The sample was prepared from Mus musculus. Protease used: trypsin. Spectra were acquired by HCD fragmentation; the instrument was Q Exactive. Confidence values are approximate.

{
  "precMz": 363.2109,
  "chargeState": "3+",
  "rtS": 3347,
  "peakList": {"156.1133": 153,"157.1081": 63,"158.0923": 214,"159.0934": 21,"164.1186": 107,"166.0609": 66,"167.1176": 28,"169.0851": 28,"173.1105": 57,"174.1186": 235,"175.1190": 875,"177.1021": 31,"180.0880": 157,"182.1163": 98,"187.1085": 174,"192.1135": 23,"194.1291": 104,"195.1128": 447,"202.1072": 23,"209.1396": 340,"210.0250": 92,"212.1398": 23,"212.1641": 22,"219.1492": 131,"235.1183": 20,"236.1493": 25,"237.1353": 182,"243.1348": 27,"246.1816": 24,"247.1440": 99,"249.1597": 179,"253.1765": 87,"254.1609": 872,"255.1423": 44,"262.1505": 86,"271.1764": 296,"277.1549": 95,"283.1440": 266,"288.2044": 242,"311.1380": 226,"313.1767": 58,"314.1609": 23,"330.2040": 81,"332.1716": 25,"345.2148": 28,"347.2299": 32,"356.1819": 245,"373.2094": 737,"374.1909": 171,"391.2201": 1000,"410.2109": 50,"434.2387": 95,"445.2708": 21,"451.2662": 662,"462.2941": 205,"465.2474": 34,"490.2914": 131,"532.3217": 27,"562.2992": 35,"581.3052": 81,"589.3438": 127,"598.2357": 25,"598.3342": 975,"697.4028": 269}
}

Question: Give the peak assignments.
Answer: 175.1190: y1 +R | 288.2044: y2 +L | 451.2662: y3 +Y | 598.3342: y4 +F | 697.4028: y5 +V | 254.1609: b2 +RP | 391.2201: b3 +H | 490.2914: b4 +V | 157.1081: y1-18 | 158.0923: y1-17 | 271.1764: y2-17 | 434.2387: y3-17 | 581.3052: y4-17 | 236.1493: b2-18 | 237.1353: b2-17 | 373.2094: b3-18 | 374.1909: b3-17 | 187.1085: b3-18(2+) | 462.2941: a4 | 219.1492: internal VF-28 | 235.1183: internal PH | 247.1440: internal VF | 249.1597: internal YL-28 | 277.1549: internal YL | 283.1440: internal FY-28 | 311.1380: internal FY | 159.0934: y1-17+i

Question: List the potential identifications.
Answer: RPHVFYLR, almost certain

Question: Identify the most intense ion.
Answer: mz=391.2201; ion=b3; description=the first 3 residues (RPH), charge 1+

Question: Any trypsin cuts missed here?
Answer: No missed cleavages.

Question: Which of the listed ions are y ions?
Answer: y1, y2, y3, y4 and y5.